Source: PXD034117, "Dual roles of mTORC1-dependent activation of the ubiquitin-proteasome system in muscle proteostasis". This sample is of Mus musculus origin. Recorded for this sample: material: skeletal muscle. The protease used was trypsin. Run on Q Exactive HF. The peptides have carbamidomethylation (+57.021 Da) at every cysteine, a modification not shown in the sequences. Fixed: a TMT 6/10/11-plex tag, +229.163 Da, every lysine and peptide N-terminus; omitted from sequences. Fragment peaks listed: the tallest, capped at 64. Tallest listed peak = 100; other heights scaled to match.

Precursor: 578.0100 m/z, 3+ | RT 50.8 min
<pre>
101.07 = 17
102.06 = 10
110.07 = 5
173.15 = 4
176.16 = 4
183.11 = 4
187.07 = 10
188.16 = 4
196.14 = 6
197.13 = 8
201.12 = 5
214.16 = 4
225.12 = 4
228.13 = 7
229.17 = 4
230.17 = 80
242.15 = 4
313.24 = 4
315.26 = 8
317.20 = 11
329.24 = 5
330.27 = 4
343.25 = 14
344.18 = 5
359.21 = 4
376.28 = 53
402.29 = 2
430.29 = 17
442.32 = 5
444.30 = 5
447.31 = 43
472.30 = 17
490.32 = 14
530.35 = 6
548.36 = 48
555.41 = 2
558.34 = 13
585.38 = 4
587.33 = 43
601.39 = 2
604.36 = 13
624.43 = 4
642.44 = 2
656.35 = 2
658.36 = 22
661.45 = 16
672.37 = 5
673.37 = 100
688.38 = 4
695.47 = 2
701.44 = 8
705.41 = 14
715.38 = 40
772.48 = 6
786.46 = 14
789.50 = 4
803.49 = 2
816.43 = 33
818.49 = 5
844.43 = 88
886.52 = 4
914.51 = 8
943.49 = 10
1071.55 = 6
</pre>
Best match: SLQDLQLTNNK
Confidence: 99%
Modified residues: only the fixed ones | Chemical formula: C69[13C]8H132N18[15N]2O24 | Monoisotopic mass: 1730.9932 Da | Precursor mass error: +8.6 ppm | Intensity explained: 41% | Backbone bonds with an ion: 10 of 10 | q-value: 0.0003 | Organism: Mus musculus | Observed mass: 1731.008 Da | Residues the ladder does not order: none
Fragment annotation: imm Q = 101.07; intact tag = 230.17; b1 = 317.20; y1 = 376.28; a2 = 402.29; b2 = 430.29; y2 = 490.32; a3 = 530.35; b3 = 558.34; y3 = 604.36; b4-NH3 = 656.35; b4 = 673.37; y4-NH3 = 688.38; y4 = 705.41; b5 = 786.46; y5 = 818.49; a6 = 886.52; b6 = 914.51